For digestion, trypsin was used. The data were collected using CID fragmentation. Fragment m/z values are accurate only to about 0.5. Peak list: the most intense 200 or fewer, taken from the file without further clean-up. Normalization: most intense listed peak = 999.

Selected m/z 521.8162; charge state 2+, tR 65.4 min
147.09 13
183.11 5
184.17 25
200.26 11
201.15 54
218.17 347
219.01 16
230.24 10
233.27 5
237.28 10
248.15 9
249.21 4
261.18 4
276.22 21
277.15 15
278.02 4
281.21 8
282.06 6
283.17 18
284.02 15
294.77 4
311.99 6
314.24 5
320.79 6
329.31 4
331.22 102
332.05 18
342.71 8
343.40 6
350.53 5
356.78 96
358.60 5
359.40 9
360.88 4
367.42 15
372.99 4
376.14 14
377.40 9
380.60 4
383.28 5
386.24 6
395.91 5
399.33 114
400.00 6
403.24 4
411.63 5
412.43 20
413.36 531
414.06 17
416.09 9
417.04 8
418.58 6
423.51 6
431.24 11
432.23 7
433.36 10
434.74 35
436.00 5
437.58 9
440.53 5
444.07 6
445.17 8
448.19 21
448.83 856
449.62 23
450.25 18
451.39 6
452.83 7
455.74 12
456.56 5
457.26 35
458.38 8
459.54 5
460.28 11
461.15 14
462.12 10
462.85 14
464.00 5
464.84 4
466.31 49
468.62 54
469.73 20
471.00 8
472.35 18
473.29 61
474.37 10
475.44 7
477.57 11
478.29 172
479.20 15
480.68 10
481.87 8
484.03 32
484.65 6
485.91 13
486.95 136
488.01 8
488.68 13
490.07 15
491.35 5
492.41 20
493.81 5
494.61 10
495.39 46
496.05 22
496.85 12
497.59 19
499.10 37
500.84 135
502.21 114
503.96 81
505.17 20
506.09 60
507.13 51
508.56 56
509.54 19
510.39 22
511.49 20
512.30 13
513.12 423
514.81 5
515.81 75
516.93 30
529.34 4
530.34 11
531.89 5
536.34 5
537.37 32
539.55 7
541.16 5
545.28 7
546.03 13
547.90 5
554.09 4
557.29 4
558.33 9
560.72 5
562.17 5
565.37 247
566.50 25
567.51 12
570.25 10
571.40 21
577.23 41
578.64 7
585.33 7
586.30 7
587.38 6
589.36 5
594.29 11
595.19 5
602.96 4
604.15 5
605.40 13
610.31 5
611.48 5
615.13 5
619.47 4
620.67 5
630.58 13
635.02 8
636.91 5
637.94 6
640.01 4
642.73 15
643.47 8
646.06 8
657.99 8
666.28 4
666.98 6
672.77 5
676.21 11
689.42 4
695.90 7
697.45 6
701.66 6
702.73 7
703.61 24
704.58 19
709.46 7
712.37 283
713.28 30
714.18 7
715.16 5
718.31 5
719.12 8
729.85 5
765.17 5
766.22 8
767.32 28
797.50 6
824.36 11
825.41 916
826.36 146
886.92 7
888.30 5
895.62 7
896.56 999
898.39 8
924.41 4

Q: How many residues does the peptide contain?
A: Residues: 7.

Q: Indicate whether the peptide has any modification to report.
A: Yes. Modification list: a TMT 6/10/11-plex tag on the N-terminus.

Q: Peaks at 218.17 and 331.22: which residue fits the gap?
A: The gap is 113.05, which matches leucine or isoleucine (L/I), residue mass 113.08.

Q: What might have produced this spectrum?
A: [TMT6plex]-HVVFIAQ
Posterior probability: 99%
Alternative assignments: none

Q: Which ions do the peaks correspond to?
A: 201.15 (y2-NH3); 218.17 (y2); 331.22 (y3); 356.78 (b4^2); 413.36 (b5^2); 448.83 (b6^2); 466.31 (b2); 478.29 (y4); 479.20 (y4 isotope); 513.12 (p-H2O^2); 537.37 (a3); 565.37 (b3); 566.50 (b3 isotope); 712.37 (b4); 713.28 (b4 isotope); 825.41 (b5); 826.36 (b5 isotope); 896.56 (b6)

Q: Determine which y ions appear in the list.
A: y2, y3 and y4.

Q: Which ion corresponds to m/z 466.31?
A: That's b2 at m/z 466.31, in other words the first 2 residues (HV), charge 1+.

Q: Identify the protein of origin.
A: Small ribosomal subunit protein eS7 (Rps7, P62082), residues 91 to 97.

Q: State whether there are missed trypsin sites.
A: Missed cleavages: none.